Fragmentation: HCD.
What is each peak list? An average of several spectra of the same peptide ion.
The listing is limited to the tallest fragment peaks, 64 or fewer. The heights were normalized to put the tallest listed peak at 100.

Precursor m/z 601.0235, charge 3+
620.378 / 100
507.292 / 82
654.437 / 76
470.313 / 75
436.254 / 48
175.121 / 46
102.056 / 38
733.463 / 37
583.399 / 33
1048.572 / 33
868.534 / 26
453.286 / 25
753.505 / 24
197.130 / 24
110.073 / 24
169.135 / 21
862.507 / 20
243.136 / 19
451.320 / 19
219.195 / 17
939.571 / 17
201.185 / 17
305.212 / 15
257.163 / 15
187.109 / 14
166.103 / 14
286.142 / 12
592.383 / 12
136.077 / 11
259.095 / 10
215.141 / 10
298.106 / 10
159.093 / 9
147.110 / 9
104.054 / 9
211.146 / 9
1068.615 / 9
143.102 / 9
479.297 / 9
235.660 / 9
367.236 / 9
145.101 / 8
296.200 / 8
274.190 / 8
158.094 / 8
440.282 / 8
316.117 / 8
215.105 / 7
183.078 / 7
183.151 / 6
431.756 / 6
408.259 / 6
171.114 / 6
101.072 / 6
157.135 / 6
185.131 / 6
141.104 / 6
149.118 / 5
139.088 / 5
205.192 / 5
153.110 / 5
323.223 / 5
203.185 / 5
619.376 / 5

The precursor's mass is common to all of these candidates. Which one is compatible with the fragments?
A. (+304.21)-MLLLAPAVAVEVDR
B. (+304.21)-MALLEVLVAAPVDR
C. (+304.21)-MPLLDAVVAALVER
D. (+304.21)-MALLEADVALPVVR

Pick D, (+304.21)-MALLEADVALPVVR.

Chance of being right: 99%
Annotated peaks: b(3) at 620.38, b(2) at 507.29, y(6) at 654.44, y(4) at 470.31, b(1) at 436.25, y(1) at 175.12, E immonium at 102.06, b(4) at 733.46, y(5) at 583.40, b(7) at 1048.57, y(8) at 868.53, y(4)-NH3 at 453.29, y(7) at 753.51, internal-PV at 197.13, internal-PV-CO at 169.14, b(5) at 862.51, internal-LE at 243.14, y(9) at 939.57, tag ion at 305.21, y(2)-NH3 at 257.16, internal-DV-CO at 187.11, internal-ADV at 286.14, a(3) at 592.38, internal-LE-CO at 215.14, internal-EAD-H2O at 298.11, M immonium at 104.05, internal-LP at 211.15, y(10) at 1068.62, a(2) at 479.30, y(4)^2 at 235.66, internal-PVV at 296.20, y(2) at 274.19, y(1)-NH3 at 158.09, internal-EAD at 316.12, internal-DV at 215.11, internal-LP-CO at 183.15, a(1) at 408.26, internal-VA at 171.11, internal-AL-CO at 157.14, internal-AL at 185.13